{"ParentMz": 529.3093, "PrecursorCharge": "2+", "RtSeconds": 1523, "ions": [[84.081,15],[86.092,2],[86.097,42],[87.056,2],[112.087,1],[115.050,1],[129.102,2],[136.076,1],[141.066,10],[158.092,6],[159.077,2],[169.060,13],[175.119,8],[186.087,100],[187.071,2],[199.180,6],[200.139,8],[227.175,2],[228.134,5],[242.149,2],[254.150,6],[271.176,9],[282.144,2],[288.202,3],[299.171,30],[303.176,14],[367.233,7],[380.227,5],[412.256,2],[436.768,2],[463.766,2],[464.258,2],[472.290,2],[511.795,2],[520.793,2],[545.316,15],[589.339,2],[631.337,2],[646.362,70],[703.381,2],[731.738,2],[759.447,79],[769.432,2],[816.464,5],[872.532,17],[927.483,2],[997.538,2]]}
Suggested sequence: ANIITK(gg)GAR
Estimated confidence: near certain, 99%
Modified residues: a diglycine remnant of ubiquitin on K6
Formula: C44H80N16O14
Monoisotopic mass: 1056.6040 Da
Mass error: +0.1 ppm
Share of listed intensity explained: 85%
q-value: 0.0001
Taxon: Mus musculus
Residues whose order the peaks leave open: A1-N2, G7-A8
Fragment assignments: 175.119: y1; 303.176: y3; 545.316: y4; 646.362: y5; 759.447: y6; 380.227: y6²⁺; 872.532: y7; 436.768: y7²⁺; 186.087: b2; 299.171: b3; 412.256: b4; 169.060: b2-NH3; 282.144: b3-NH3; 158.092: a2; 271.176: a3; 520.793: precursor-NH3²⁺; 199.180: internal-II-CO; 200.139: internal-NI-CO; 227.175: internal-II; 228.134: internal-NI; 86.097: imm. L/I; 87.056: imm. N; 112.087: imm. R-NH3

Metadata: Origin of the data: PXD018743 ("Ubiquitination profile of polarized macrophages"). The sample originates from Mus musculus. The sample: material: macrophages; treatment: vehicle (PBS); extract: K-ε-GG ubiquitin remnant peptide enrichment. The protease used was trypsin. Tandem mass spectra were obtained on Q Exactive by means of HCD fragmentation.